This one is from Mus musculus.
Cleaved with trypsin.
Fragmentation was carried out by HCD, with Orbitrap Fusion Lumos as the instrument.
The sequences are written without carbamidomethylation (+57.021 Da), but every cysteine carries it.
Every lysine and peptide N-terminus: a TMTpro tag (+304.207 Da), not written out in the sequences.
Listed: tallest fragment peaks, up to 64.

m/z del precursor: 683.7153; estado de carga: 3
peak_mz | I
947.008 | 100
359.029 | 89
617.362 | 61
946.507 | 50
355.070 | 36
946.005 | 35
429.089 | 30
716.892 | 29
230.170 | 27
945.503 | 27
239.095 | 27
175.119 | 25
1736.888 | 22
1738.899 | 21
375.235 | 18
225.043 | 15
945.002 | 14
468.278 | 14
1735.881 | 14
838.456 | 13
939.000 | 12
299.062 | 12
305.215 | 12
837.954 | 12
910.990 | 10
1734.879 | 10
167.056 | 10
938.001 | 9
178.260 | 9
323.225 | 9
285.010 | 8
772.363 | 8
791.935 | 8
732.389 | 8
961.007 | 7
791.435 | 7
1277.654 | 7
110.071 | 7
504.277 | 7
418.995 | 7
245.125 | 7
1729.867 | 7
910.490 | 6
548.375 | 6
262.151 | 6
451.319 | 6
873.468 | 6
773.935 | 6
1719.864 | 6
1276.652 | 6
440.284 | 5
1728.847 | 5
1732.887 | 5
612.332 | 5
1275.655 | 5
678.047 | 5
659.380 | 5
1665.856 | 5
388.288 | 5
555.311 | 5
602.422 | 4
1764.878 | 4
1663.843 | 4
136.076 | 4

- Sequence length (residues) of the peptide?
  12 residues in total.

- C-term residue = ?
  R (arginine).

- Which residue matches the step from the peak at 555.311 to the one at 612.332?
  The spacing of 57.021 matches glycine (G), whose residue mass is 57.021.

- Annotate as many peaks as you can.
  * 175.119 = y1
* 262.151 = y2
* 375.235 = y3
* 504.277 = y4
* 617.362 = y5
* 732.389 = y6
* 791.435 = y11++
* 468.278 = b1
* 555.311 = b2
* 612.332 = b3
* 772.363 = b4
* 659.380 = b6++
* 716.892 = b7++
* 837.954 = b9++
* 245.125 = y2-NH3
* 440.284 = a1
* 678.047 = prec-NH3+++
* 136.076 = imm(Y)
* 305.215 = cleaved tag
* 791.935 = y11++ iso1
* 838.456 = b9++ iso1

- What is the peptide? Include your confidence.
  1) YSGCLKDIEISR, 99%

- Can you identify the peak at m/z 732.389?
  Ion: y6. m/z: 732.389. Corresponds to the last 6 residues (DIEISR), charge 1+.

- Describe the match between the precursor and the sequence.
  The m/z calculates to 683.7147, so the error is +0.9 ppm.

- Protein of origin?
  Laminin subunit alpha-2 (Lama2, Q60675), residues 2488 to 2499.